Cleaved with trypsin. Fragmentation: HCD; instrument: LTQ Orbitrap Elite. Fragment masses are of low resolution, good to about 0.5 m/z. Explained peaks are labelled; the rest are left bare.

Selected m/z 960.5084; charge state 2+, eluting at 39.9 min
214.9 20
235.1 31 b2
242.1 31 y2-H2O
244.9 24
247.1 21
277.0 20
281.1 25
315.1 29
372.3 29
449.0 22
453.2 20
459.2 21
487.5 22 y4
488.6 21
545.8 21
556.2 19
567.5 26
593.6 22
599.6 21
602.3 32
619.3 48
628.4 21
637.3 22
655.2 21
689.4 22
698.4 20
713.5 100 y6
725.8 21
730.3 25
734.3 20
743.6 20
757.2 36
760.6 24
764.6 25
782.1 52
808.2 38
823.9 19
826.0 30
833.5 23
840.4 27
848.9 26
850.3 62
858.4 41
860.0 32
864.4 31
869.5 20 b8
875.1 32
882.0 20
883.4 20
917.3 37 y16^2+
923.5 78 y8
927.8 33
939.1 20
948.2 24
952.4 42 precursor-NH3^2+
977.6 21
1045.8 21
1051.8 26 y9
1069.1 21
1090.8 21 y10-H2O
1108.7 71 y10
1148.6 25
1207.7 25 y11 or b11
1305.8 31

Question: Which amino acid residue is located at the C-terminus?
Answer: Lysine (K).

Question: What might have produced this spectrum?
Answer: SFEYDAVGKPLPEVQIK
Match probability: 0.98

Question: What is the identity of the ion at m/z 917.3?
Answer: The peak at m/z 917.3 is assigned to y16^2+, which represents the last 16 residues (FEYDAVGKPLPEVQIK), charge 2+.

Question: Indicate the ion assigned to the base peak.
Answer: You are looking at y6 at m/z 713.5, which corresponds to the last 6 residues (PEVQIK), charge 1+.